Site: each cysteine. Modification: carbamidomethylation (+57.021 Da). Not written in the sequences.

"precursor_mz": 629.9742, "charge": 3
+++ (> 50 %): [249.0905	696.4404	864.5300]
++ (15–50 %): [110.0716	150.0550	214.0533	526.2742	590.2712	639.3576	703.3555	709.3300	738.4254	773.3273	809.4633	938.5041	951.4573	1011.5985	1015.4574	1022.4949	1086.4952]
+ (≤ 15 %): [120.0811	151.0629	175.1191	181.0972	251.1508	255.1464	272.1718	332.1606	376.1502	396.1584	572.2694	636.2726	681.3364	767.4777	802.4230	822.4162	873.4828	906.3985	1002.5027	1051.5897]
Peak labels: 175.1191 [y1]; 272.1718 [y2]; 590.2712 [y5]; 703.3555 [y6]; 802.4230 [y7]; 1002.5027 [y9]; 822.4162 [y14 2+]; 636.2726 [b5]; 773.3273 [b6]; 1015.4574 [b8]; 1086.4952 [b9]; 255.1464 [y2-NH3]; 526.2742 [y5-CH4SO]; 639.3576 [y6-CH4SO]; 738.4254 [y7-CH4SO]; 809.4633 [y8-CH4SO]; 938.5041 [y9-CH4SO]; 1051.5897 [y10-CH4SO]; 181.0972 [b2-CH4SO]; 572.2694 [b5-CH4SO]; 709.3300 [b6-CH4SO]; 951.4573 [b8-CH4SO]; 1022.4949 [b9-CH4SO]; 376.1502 [internal PYD]; 110.0716 [immonium H]
Rank 1: M[+15.9949]PYDLHLEAVLGNM[+15.9949]PR
ID confidence: 99%
Modified residues: oxidation on M1 and oxidation on M14
Monoisotopic mass: 1886.9019 Da
Backbone bonds with an ion: 10 of 15
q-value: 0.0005
Precursor neutral mass: 1886.901 Da
Residues the ladder does not order: M1-P2, Y3-L5, G12-M14

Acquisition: Species in the dataset: Spodoptera frugiperda and Trichoplusia ni. Experimental condition: strain: Sf21; material: cells; extract: tryptic peptides, high pH reversed-phase prefractionated; method: MaxQuant Andromeda peak list, HCD FTMS. The proteins were cleaved with trypsin. Fragments with a clear isotope pattern were recalculated as singly charged ions.